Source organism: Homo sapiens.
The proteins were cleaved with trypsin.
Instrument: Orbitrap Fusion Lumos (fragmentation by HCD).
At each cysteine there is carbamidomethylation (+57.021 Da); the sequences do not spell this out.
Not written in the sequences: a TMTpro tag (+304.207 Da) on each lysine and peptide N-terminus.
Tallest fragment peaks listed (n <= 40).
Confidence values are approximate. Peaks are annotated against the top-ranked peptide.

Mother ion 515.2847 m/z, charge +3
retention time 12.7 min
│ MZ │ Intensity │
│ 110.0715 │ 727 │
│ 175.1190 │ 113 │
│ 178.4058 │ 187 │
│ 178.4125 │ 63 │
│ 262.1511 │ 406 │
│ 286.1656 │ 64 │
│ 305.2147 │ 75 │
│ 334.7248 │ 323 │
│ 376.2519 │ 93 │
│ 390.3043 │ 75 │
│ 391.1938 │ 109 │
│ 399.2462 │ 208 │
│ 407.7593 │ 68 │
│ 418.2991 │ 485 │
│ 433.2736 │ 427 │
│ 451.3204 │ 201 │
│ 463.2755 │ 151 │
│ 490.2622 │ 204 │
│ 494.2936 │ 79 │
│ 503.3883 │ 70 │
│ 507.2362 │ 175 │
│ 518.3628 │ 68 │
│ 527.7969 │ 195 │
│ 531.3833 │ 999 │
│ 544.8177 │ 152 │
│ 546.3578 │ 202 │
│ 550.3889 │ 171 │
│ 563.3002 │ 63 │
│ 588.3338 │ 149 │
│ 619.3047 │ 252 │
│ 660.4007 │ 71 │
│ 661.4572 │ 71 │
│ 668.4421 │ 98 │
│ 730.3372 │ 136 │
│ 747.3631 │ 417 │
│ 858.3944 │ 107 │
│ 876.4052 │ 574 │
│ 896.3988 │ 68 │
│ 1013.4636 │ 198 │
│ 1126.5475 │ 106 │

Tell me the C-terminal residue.
R, that is, arginine.

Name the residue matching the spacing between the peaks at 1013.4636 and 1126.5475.
Delta = 113.0839; match: leucine or isoleucine (L/I) (residue mass 113.0841).

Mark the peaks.
ion	m/z
y1 +R	175.1190
y2 +S	262.1511
y3 +E	391.1938
y4 +V	490.2622
y5 +E	619.3047
y6 +Q	747.3631
y7 +E	876.4052
y8 +H	1013.4636
y8^2+	507.2362
y9 +L	1126.5475
b1 +L	418.2991
b2 +L	531.3833
b3 +H	668.4421
b3^2+	334.7248
b4^2+ +E	399.2462
b5^2+ +Q	463.2755
b6^2+ +E	527.7969
y6-NH3	730.3372
y7-H2O	858.3944
a1	390.3043
a2	503.3883
Imm-H	110.0715
tag ion	305.2147

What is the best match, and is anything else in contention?
1. LLHEQEVESR 0.99

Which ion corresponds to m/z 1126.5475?
The ion y9 accounts for m/z 1126.5475: the last 9 residues (LHEQEVESR), charge 1+.

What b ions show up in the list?
b1, b2, b3, b4, b5 and b6.

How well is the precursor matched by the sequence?
Calculated m/z: 515.2848; error: -0.3 ppm.

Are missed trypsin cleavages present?
No.